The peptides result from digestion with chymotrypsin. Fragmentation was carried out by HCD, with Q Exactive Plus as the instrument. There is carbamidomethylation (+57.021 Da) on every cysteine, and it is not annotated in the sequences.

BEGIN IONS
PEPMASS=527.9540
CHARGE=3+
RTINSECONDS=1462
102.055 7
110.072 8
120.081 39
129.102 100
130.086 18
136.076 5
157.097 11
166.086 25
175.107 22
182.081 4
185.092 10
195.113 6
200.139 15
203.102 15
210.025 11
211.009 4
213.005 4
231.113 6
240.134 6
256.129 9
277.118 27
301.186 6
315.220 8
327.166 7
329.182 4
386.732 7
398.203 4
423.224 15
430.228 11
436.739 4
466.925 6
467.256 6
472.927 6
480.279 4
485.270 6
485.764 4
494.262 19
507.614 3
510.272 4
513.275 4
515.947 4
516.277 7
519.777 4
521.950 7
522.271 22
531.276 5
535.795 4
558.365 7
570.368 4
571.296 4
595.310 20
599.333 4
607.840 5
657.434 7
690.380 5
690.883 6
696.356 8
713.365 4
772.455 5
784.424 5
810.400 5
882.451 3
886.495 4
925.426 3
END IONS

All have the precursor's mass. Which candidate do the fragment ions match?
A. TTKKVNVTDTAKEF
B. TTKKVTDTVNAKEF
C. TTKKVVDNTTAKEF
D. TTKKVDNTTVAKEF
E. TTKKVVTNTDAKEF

Pick C, TTKKVVDNTTAKEF. Series b and y, matched ions: 7 for A, 6 for B, 14 for C, 6 for D and 8 for E.

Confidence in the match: 99%
Annotation: 102.06 = immonium E, 120.08 = immonium F, 157.10 = b3-H2O^2, 166.09 = y1, 175.11 = a2, 185.09 = b2-H2O, 200.14 = internal AK, 203.10 = b2, 277.12 = y2-H2O, 301.19 = internal TAK, 329.18 = internal AKE, 386.73 = b7^2, 423.22 = y3, 430.23 = internal TAKE, 485.27 = b9-H2O^2, 485.76 = b9-NH3^2, 494.26 = y4, 521.95 = p-H2O^3, 535.80 = b10-H2O^2, 558.37 = b5, 595.31 = y5, 657.43 = b6, 690.38 = y12^2, 690.88 = y12^2 isotope, 696.36 = y6, 772.46 = b7, 810.40 = y7, 886.50 = b8, 925.43 = y8